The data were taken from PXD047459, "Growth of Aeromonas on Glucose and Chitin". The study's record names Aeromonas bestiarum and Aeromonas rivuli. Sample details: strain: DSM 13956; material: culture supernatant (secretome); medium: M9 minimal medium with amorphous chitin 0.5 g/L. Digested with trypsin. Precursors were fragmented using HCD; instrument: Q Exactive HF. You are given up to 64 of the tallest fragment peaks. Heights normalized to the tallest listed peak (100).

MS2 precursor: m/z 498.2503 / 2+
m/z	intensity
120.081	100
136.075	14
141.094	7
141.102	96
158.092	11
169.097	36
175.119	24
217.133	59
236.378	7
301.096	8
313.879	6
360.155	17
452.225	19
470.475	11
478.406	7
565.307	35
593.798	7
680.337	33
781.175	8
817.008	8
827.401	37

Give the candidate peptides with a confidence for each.
APFDLYNR
Conf.: 99%
Alternative assignments: none

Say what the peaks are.
immonium F	120.08
immonium Y	136.08
a2	141.10
y1-NH3	158.09
b2	169.10
y1	175.12
int PFD	360.16
y3	452.23
y4	565.31
y5	680.34
y6	827.40